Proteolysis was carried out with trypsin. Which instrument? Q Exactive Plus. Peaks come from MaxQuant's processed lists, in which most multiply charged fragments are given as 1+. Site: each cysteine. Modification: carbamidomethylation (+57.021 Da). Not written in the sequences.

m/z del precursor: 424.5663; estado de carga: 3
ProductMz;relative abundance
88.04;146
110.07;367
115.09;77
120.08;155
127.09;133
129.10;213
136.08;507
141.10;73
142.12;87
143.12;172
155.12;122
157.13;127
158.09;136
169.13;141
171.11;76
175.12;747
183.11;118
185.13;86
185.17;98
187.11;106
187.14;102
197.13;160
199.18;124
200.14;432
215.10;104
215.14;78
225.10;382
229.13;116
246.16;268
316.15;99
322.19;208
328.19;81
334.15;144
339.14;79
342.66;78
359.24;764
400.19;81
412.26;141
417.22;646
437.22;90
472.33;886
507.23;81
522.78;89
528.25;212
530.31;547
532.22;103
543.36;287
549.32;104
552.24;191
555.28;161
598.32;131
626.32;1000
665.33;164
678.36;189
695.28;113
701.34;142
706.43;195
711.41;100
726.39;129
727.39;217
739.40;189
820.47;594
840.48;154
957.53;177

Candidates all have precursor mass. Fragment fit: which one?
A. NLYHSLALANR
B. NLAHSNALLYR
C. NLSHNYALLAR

Answer: C
Ion matches (b and y): 3 for A, 2 for B and 9 for C.

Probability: 99%
Fragment ions: 472.33 -> y(4)+; 359.24 -> y(3)+; 175.12 -> y(1)+; 820.47 -> y(7)+; 136.08 -> imm. Y; 200.14 -> a(2)+; 110.07 -> imm. H; 543.36 -> y(5)+; 246.16 -> y(2)+; 706.43 -> y(6)+; 957.53 -> y(8)+; 158.09 -> y(1)-NH3+; 229.13 -> y(2)-NH3+; 522.78 -> y(9)++; 339.14 -> internal SHN